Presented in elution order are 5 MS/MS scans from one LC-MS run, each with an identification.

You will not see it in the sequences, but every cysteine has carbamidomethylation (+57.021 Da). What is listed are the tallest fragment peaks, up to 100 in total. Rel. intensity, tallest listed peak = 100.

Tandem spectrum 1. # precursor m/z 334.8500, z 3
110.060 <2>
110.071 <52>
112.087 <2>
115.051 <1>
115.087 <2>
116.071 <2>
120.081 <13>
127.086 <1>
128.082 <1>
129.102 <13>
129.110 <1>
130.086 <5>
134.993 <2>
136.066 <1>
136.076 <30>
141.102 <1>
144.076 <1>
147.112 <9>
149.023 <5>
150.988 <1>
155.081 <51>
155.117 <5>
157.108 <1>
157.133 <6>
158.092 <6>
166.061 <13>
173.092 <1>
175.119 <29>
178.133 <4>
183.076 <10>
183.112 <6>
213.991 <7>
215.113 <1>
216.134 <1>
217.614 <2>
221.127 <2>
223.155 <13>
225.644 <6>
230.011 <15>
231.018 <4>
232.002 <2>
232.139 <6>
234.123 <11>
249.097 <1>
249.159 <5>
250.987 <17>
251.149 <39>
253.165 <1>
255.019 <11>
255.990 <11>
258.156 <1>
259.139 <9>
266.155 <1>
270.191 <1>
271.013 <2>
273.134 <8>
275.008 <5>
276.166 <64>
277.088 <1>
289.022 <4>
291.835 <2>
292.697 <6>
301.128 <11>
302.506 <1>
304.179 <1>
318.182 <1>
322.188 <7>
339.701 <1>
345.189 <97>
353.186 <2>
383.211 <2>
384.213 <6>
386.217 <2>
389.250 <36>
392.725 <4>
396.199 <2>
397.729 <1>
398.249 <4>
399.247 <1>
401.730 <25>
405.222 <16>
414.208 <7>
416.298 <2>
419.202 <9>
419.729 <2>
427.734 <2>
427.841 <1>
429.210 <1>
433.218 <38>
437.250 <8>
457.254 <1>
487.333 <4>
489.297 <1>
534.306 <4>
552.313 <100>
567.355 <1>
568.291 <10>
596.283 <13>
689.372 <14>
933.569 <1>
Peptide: EALHYLTR, probability 99%
Mods: none
Molecular formula: C45H71N13O13
Intensity explained: 64%
Source protein: Protein SET (SET, Q01105)
What each peak is: 110.071: Imm-H, 112.087: Imm-R-NH3, 136.076: Imm-Y, 157.108: y1-H2O, 158.092: y1-NH3, 173.092: a2, 175.119: y1, 183.076: b2-H2O, 223.155: LH-CO internal, 251.149: LH internal, 258.156: y2-H2O, 259.139: y2-NH3, 273.134: HY-CO internal, 276.166: y2, 291.835: y7³⁺, 301.128: HY internal, 322.188: ALH internal, 345.189: y5²⁺, 389.250: y3, 392.725: y6-H2O²⁺, 401.730: y6²⁺, 433.218: b4-H2O, 437.250: y7²⁺, 534.306: y4-H2O, 552.313: y4, 596.283: b5-H2O, 689.372: y5

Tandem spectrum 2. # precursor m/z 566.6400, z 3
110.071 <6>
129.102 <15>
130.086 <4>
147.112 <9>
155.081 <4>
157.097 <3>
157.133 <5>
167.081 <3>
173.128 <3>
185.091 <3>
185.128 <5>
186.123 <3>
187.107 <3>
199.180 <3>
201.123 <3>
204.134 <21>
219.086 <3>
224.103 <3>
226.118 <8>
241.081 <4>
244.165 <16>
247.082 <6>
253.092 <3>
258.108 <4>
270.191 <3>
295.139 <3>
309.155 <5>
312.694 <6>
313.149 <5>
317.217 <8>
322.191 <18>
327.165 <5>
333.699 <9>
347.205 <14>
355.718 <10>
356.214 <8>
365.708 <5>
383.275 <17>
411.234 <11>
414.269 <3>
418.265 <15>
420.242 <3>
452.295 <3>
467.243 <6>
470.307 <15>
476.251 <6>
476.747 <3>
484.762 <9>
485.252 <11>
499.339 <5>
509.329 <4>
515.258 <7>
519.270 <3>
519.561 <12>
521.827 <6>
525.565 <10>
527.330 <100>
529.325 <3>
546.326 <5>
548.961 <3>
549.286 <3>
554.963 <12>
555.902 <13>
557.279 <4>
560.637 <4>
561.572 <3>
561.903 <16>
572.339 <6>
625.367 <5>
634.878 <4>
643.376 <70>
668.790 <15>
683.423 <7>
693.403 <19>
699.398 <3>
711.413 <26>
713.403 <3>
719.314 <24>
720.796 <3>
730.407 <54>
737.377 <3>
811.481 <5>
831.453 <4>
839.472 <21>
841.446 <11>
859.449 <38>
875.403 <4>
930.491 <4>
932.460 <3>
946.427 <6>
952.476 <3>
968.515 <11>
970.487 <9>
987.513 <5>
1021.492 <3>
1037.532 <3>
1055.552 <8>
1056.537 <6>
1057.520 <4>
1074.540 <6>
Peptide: RLLSGPSQESPQTLGK, probability 90%
Mods: none
Molecular formula: C72H124N22O25
Intensity explained: 71%
Source protein: DNA-binding protein REPIN1 (REPIN1, Q9BWE0)
What each peak is: 129.102: y1-H2O, 130.086: y1-NH3, 147.112: y1, 155.081: GP internal, 157.097: PS-CO internal, 167.081: PS-H2O internal, 185.091: PS internal, 186.123: y2-H2O, 187.107: y2-NH3, 201.123: y4-NH3²⁺, 204.134: y2, 226.118: PQ internal, 258.108: QE internal, 270.191: b2, 295.139: PSQ-H2O internal, 309.155: PQT-H2O internal, 312.694: b6²⁺, 313.149: PSQ internal, 317.217: y3, 322.191: y6²⁺, 327.165: PQT internal, 347.205: b7-H2O²⁺, 356.214: b7²⁺, 365.708: y7²⁺, 383.275: b3, 411.234: b8-H2O²⁺, 418.265: y4, 420.242: b8²⁺, 452.295: b4-H2O, 470.307: b4, 476.251: b9-NH3²⁺, 484.762: b9²⁺, 485.252: y9-H2O²⁺, 519.270: b10-H2O²⁺, 527.330: b5, 546.326: y5, 560.637: p-H2O³⁺, 625.367: y6-H2O, 643.376: y6, 683.423: a7, 693.403: b7-H2O, 711.413: b7, 730.407: y7, 811.481: a8, 839.472: b8, 841.446: y8-H2O, 859.449: y8, 968.515: b9, 970.487: y9-NH3, 987.513: y9, 1037.532: b10-H2O, 1055.552: b10, 1056.537: y10-H2O, 1057.520: y10-NH3, 1074.540: y10

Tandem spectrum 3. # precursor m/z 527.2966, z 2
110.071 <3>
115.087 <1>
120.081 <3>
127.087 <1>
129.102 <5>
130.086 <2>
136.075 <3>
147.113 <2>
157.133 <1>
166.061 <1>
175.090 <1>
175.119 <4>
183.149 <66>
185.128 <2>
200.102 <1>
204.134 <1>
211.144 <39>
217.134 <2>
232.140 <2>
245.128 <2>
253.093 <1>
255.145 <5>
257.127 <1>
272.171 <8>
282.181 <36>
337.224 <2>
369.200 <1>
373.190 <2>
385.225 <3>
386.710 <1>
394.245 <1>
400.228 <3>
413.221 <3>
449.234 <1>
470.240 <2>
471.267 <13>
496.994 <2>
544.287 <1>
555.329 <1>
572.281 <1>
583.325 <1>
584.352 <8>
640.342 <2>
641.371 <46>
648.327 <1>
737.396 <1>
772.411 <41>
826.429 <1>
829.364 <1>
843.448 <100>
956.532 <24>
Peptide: PLAMGLAQPR, probability 99%
Mods: none
Molecular formula: C46H80N14O12S
Intensity explained: 89%
Source protein: DNA-binding protein REPIN1 (REPIN1, Q9BWE0)
What each peak is: 157.133: LA-CO internal, 175.119: y1, 183.149: a2, 185.128: LA internal, 200.102: AQ internal, 211.144: b2, 255.145: y2-NH3, 272.171: y2, 282.181: b3, 373.190: LAMG internal, 385.225: a4, 386.710: y7²⁺, 400.228: y3, 413.221: b4, 470.240: b5, 471.267: y4, 555.329: a6, 583.325: b6, 584.352: y5, 641.371: y6, 772.411: y7, 826.429: y8-NH3, 843.448: y8, 956.532: y9

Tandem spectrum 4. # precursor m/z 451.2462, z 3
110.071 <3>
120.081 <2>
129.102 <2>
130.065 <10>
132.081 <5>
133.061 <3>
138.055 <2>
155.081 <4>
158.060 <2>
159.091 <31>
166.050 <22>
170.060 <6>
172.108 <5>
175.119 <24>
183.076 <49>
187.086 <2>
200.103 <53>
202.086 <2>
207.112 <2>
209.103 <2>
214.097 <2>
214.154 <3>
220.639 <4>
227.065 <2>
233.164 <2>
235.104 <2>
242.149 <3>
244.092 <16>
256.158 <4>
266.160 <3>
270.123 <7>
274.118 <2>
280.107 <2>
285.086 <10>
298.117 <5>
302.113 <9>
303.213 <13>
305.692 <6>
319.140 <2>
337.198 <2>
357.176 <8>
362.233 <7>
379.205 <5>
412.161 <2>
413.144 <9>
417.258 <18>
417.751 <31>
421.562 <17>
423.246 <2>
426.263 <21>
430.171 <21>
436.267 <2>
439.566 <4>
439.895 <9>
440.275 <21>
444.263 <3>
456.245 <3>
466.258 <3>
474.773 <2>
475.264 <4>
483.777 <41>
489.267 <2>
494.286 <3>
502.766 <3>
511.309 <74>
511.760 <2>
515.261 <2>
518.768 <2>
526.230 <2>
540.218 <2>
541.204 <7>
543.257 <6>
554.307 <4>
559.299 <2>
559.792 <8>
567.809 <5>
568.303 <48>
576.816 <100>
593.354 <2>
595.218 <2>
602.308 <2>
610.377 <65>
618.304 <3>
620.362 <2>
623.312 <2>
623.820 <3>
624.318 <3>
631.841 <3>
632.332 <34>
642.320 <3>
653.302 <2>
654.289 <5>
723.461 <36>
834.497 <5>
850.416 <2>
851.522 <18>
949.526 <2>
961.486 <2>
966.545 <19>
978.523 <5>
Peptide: AQWDQLVAHKR, probability 99%
Mods: none
Molecular formula: C60H94N20O16
Intensity explained: 77%
Source protein: DNA-binding protein REPIN1 (REPIN1, Q9BWE0)
What each peak is: 110.071: Imm-H, 159.091: Imm-W, 172.108: a2, 175.119: y1, 183.076: b2-NH3, 200.103: b2, 209.103: AH internal, 214.154: QL-CO internal, 220.639: y3²⁺, 242.149: QL internal, 244.092: DQ internal, 256.158: y4²⁺, 266.160: HK internal, 274.118: WD-CO internal, 302.113: WD internal, 303.213: y2, 305.692: y5²⁺, 337.198: AHK internal, 357.176: DQL internal, 362.233: y6²⁺, 417.751: y7-NH3²⁺, 423.246: y3-NH3, 426.263: y7²⁺, 430.171: QWD internal, 436.267: VAHK internal, 440.275: y3, 456.245: DQLV internal, 474.773: y8-H2O²⁺, 475.264: y8-NH3²⁺, 483.777: y8²⁺, 494.286: y4-NH3, 511.309: y4, 543.257: WDQL internal, 567.809: y9-H2O²⁺, 568.303: y9-NH3²⁺, 576.816: y9²⁺, 593.354: y5-NH3, 610.377: y5, 631.841: y10-H2O²⁺, 632.332: y10-NH3²⁺, 723.461: y6, 834.497: y7-NH3, 851.522: y7, 949.526: y8-NH3, 966.545: y8

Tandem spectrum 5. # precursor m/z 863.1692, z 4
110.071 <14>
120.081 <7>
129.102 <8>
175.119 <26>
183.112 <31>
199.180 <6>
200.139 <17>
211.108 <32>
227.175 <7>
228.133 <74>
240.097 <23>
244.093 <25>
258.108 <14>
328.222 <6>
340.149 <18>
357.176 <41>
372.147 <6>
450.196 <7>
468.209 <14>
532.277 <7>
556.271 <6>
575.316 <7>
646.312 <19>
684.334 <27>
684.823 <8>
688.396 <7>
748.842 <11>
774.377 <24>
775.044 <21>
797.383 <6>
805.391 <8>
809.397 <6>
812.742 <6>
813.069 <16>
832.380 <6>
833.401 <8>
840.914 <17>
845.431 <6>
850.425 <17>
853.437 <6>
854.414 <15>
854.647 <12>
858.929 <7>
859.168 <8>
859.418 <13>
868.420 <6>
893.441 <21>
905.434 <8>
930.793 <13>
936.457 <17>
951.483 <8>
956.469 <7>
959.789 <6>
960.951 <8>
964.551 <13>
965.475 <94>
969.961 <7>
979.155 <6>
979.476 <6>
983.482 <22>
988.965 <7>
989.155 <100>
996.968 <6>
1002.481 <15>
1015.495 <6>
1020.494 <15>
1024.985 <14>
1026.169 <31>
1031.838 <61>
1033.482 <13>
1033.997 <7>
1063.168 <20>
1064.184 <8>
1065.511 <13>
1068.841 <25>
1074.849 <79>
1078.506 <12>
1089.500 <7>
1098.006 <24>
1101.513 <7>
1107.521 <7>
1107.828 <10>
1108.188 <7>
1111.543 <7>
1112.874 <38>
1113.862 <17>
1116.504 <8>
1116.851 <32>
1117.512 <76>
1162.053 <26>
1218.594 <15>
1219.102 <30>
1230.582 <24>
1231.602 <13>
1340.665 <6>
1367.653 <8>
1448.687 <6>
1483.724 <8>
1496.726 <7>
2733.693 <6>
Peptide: LIEESAQENLRDIENQVEDIHEIAEQQEK, probability 90%
Mods: none
Molecular formula: C144H233N41O57
Intensity explained: 22%
What each peak is: 110.071: Imm-H, 129.102: y1-H2O, 199.180: a2, 227.175: b2, 328.222: a3, 532.277: y4, 556.271: y9²⁺, 774.377: y26⁴⁺, 775.044: y19³⁺, 812.742: y20³⁺, 845.431: y7, 858.929: p-NH3⁴⁺, 905.434: y15²⁺, 936.457: y23³⁺, 956.469: y8-H2O, 960.951: y16-H2O²⁺, 969.961: y16²⁺, 989.155: y25³⁺, 1111.543: y9, 1112.874: y28³⁺, 1162.053: y19²⁺, 1218.594: y20²⁺, 1219.102: y20²⁺ M+1

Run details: Sample: Homo sapiens. Precursors were fragmented using HCD.